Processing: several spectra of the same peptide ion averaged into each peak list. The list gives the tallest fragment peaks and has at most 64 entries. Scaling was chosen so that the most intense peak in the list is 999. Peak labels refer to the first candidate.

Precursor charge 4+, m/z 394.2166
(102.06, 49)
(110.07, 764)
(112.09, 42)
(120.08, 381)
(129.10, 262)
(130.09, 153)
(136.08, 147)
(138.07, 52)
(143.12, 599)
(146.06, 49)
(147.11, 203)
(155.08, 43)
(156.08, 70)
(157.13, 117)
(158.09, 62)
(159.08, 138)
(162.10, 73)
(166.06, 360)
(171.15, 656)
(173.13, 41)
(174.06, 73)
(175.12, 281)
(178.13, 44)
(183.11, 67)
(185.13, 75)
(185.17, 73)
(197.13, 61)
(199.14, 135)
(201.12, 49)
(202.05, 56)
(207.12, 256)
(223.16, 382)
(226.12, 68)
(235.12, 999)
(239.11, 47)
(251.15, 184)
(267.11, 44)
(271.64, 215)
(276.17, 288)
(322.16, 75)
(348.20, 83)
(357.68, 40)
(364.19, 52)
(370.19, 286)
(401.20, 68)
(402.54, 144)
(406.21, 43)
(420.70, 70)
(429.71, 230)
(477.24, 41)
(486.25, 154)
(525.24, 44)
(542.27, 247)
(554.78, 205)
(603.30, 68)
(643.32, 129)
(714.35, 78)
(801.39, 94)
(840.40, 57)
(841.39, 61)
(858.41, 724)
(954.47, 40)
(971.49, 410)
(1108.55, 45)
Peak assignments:
175.12  y1 +R
276.17  y2 +T
542.27  y4 +HE
271.64  y4 2+
643.32  y5 +T
322.16  y5 2+
714.35  y6 +A
357.68  y6 2+
801.39  y7 +S
401.20  y7 2+
858.41  y8 +G
429.71  y8 2+
971.49  y9 +I
486.25  y9 2+
1108.55  y10 +H
554.78  y10 2+
370.19  y10 3+
603.30  y11 2+ +P
402.54  y11 3+
199.14  b2 +VV
158.09  y1-NH3
525.24  y4-NH3
840.40  y8-H2O
841.39  y8-NH3
420.70  y8-H2O 2+
477.24  y9-H2O 2+
171.15  a2
159.08  internal-SA
197.13  internal-VP
207.12  internal-PH-CO
223.16  internal-HI-CO
235.12  internal-PH
239.11  internal-TH
251.15  internal-HI
267.11  internal-HE
348.20  internal-PHI
102.06  E immonium
110.07  H immonium
112.09  R-NH3 immonium
Interpretation: VVAVPHIGSATHETR
Conf.: 99%
Mods: none; From protein: Glyoxylate/hydroxypyruvate reductase B (ghrB, P37666); Protein positions: 280-294; Organism: Escherichia coli; Order taken from the database: A3-V4, H12-E13

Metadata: Origin (species): Escherichia coli. Fragmentation was done with HCD.